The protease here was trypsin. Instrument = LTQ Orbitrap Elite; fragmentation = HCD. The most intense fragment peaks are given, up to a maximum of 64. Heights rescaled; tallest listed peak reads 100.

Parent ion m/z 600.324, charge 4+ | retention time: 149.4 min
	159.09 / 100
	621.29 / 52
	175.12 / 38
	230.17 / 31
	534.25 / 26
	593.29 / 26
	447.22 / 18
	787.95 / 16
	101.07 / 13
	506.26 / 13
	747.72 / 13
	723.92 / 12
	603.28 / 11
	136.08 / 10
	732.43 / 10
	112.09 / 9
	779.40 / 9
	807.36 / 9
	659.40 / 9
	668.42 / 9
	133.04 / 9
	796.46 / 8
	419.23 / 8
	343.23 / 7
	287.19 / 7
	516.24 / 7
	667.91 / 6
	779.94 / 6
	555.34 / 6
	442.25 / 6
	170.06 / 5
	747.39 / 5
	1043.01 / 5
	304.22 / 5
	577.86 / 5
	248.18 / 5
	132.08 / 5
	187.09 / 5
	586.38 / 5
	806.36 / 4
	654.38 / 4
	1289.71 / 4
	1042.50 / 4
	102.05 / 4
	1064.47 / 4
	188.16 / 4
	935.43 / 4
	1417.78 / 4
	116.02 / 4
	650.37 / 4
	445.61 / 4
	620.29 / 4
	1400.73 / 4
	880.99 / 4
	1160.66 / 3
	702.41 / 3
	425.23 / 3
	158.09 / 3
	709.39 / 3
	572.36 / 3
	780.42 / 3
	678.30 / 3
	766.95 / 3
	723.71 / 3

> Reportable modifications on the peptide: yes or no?
Yes. Modification(s): a TMT 6/10/11-plex tag on the N-terminus, carbamidomethylation on C2 and a TMT 6/10/11-plex tag on K9.

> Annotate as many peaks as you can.
y1: 175.12
y4: 572.36
y5++: 343.23
y7++: 586.38
y8++: 667.91
y8+++: 445.61
y9++: 732.43
y10++: 796.46
b1: 287.19
b2: 447.22
b3: 534.25
b4: 621.29
b5: 807.36
b6: 935.43
b7: 1064.47
y1-NH3: 158.09
y3-NH3: 442.25
y4-NH3: 555.34
y5-NH3: 668.42
y7-NH3++: 577.86
y8-NH3++: 659.40
y9-NH3++: 723.92
y10-NH3++: 787.95
y11-NH3++: 880.99
b3-H2O: 516.24
b4-H2O: 603.28
a2: 419.23
a3: 506.26
a4: 593.29
EYK(tmt) internal: 650.37
imm(Q): 101.07
imm(E): 102.05
imm(R-NH3): 112.09
imm(C(cam)): 133.04
imm(Y): 136.08
imm(W): 159.09
intact tag: 230.17

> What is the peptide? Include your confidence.
(tmt)-GC(cam)SSWQEYK(tmt)ELLQRR (confidence 99%)

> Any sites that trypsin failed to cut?
2 missed: after K9 and R14.

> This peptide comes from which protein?
tRNA-splicing endonuclease subunit Sen54 (Tsen54, Q8C2A2), residues 373 to 387.

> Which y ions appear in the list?
y1, y4, y5, y7, y8, y9 and y10.

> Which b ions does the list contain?
b1, b2, b3, b4, b5, b6 and b7.